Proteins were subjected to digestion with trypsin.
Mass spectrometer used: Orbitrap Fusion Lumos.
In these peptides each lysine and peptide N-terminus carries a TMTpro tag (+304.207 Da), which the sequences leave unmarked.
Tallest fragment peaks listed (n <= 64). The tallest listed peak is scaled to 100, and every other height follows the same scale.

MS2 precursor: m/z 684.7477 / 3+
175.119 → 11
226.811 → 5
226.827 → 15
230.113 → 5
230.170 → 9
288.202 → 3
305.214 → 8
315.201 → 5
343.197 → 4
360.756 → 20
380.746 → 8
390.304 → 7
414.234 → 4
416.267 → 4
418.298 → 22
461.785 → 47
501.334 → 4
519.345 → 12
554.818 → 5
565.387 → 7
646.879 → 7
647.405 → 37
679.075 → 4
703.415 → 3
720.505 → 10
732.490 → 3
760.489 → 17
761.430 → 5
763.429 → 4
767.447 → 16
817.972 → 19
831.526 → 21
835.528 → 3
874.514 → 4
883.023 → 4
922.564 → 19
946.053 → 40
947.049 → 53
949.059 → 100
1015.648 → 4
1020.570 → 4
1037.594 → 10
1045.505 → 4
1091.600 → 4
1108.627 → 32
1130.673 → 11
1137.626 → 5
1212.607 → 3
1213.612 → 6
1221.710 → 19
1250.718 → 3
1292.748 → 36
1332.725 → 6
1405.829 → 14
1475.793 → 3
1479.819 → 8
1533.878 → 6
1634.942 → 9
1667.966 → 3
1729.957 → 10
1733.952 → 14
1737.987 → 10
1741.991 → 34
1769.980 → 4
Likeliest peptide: LTQIAIADSDKLR
Est. probability: 0.99
Molecular formula: C78[13C]14H160N20[15N]4O27; Mass error: -1.1 ppm
Identified fragments:
ion	m/z
y1	175.119
int TQ	230.113
y2	288.202
whole tag	305.214
int TQI	343.197
y3^2+	360.756
a1	390.304
int TQIA	414.234
b1	418.298
y5^2+	461.785
b2-H2O	501.334
b2	519.345
y7^2+	554.818
y9^2+	646.879
b3	647.405
prec-NH3^3+	679.075
y10^2+	703.415
y3	720.505
a4	732.490
b4	760.489
y11^2+	767.447
y12^2+	817.972
b5	831.526
y4	835.528
b11-NH3^2+	874.514
b11^2+	883.023
y5	922.564
b7	1015.648
y6-NH3	1020.570
y6	1037.594
y7-NH3	1091.600
y7	1108.627
b8	1130.673
y8	1221.710
y9	1292.748
b10	1332.725
y10	1405.829
y11	1533.878
y12	1634.942